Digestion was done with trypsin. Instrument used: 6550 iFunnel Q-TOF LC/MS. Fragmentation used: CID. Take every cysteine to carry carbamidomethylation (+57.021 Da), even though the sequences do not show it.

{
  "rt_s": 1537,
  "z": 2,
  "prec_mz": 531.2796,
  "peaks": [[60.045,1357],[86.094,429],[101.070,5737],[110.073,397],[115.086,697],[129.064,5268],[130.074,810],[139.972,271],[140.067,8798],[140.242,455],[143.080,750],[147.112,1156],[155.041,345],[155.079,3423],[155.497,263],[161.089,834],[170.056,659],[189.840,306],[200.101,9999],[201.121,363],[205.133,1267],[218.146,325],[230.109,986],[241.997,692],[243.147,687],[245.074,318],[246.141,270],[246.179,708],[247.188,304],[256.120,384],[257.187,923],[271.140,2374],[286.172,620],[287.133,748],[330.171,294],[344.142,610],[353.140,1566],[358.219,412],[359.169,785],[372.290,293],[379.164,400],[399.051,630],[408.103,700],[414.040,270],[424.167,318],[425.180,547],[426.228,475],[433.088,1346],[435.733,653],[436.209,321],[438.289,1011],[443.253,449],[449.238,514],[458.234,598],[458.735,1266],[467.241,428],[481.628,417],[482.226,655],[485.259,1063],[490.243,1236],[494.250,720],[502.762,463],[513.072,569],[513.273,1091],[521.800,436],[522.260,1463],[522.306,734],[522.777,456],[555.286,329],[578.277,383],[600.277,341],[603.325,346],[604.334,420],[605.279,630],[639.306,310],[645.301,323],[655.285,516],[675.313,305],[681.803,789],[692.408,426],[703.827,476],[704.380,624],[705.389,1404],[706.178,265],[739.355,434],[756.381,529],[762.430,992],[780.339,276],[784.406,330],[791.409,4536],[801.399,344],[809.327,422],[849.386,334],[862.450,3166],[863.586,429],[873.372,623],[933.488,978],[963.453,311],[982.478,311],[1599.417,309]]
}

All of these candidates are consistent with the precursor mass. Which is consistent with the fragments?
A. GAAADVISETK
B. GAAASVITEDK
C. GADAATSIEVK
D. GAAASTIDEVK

D (GAAASTIDEVK).

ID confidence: high
Interpreted peaks:
60.045  imm. S
86.094  imm. L/I
101.070  a2
115.086  int(AA-CO)
129.064  b2
143.080  int(AA)
147.112  y1
200.101  b3
230.109  int(AAS)
245.074  int(DE)
246.179  y2
271.140  b4
344.142  int(DEV)
458.234  y9-H2O(2+)
458.735  y9-NH3(2+)
467.241  y9(2+)
490.243  y4
494.250  y10-NH3(2+)
502.762  y10(2+)
522.260  parent-H2O(2+)
603.325  y5
704.380  y6
791.409  y7
862.450  y8
933.488  y9